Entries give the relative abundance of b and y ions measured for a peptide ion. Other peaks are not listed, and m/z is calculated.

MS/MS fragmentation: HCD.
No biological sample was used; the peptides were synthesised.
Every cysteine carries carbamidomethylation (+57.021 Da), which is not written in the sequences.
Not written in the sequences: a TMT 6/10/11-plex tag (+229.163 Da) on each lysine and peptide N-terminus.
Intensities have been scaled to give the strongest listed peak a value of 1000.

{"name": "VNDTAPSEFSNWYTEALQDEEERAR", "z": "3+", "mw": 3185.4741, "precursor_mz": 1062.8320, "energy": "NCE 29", "ions": {"175.119": [143, "y1"], "329.239": [286, "b1"], "395.196": [1000, "y6++"], "402.257": [143, "y3"], "558.308": [857, "b3"], "608.799": [286, "y10++"], "659.356": [143, "b4"], "730.393": [714, "b5"], "789.385": [428, "y6"], "1043.521": [286, "b8"], "1072.488": [286, "y17++"], "1229.051": [428, "y20++"], "1264.570": [143, "y21++"], "1315.094": [714, "y22++"], "1391.664": [286, "b11"], "1429.629": [428, "y24++"], "1506.688": [143, "b24++"]}}

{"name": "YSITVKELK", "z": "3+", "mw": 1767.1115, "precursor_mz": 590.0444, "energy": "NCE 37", "ions": {"376.276": [660, "y1"], "393.234": [660, "b1"], "480.266": [500, "b2"], "488.334": [320, "y4++"], "489.360": [560, "y2"], "537.868": [260, "y5++"], "575.865": [390, "b6++"], "588.392": [660, "y6++"], "593.350": [370, "b3"], "618.402": [420, "y3"], "640.387": [550, "b7++"], "644.934": [320, "y7++"], "688.450": [1000, "y8++"], "694.397": [330, "b4"], "696.929": [230, "b8++"], "793.466": [160, "b5"], "975.660": [110, "y4"], "1074.729": [40, "y5"], "1175.776": [70, "y6"], "1279.766": [20, "b7"]}}

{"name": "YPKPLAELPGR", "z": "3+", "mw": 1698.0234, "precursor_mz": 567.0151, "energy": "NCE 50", "ions": {"175.119": [1000, "y1"], "232.140": [212, "y2"], "329.193": [824, "y3"], "393.234": [882, "b1"], "424.276": [482, "b3++"], "442.277": [729, "y4"], "472.802": [35, "b4++"], "490.286": [71, "b2"], "529.344": [259, "b5++"], "564.863": [153, "b6++"], "571.320": [106, "y5"], "629.384": [71, "b7++"], "642.357": [224, "y6"], "653.906": [35, "y10++"], "755.441": [118, "y7"], "847.544": [24, "b3"], "852.494": [647, "y8"], "1306.804": [24, "y10"]}}

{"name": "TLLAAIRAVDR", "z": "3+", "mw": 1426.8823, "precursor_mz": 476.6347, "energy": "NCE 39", "ions": {"175.119": [1000, "y1"], "290.146": [50, "y2"], "308.680": [20, "y5++"], "331.218": [120, "b1"], "365.222": [30, "y6++"], "389.214": [80, "y3"], "400.741": [30, "y7++"], "436.259": [50, "y8++"], "444.302": [430, "b2"], "460.251": [340, "y4"], "484.826": [170, "b7++"], "492.801": [70, "y9++"], "520.345": [80, "b8++"], "549.343": [130, "y10++"], "557.386": [370, "b3"], "569.879": [80, "b9++"], "627.393": [670, "b10++"], "628.423": [470, "b4"], "699.460": [310, "b5"], "812.544": [30, "b6"], "1097.679": [40, "y10"]}}